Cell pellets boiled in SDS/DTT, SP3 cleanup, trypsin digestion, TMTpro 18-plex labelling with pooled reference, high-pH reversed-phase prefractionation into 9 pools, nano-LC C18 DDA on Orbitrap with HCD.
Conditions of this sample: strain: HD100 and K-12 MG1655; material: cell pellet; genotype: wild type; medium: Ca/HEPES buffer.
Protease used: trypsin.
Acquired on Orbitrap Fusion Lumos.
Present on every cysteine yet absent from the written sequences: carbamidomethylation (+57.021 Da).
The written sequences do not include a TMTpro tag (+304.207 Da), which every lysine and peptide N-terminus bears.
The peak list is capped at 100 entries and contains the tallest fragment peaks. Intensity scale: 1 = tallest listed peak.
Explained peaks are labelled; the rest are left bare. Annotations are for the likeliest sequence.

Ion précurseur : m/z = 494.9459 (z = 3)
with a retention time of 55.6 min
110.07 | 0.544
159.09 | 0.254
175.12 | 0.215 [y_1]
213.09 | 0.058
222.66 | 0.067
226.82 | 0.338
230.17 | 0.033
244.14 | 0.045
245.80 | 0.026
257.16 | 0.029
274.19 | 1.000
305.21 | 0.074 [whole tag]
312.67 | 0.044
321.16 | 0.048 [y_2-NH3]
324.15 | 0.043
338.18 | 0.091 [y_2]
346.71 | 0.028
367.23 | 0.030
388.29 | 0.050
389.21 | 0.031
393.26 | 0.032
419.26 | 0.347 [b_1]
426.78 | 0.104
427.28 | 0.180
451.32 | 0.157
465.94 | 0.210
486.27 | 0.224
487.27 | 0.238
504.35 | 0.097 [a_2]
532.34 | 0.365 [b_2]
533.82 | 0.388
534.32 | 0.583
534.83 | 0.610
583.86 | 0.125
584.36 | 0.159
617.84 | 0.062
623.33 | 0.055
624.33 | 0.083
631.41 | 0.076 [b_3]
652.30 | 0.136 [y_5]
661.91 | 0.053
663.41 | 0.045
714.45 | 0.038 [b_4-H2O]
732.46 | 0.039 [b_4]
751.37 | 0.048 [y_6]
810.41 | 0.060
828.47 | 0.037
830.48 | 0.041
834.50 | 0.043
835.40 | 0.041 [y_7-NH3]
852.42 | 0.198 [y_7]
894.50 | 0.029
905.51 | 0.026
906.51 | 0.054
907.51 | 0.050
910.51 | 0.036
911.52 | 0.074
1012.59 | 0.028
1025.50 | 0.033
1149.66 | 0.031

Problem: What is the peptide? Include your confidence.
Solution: NLVTVNAEYR
Probability: 99%

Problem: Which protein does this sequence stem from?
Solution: TolB protein (Bd0632, Q6MQ52), residues 875 to 884.

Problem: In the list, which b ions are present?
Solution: b1, b2, b3 and b4.

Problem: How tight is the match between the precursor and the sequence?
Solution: The deviation from the calculated m/z of 494.9460 is -0.3 ppm.

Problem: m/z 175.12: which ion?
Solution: The peak at m/z 175.12 belongs to y_1, i.e. the last residue (R), charge 1+.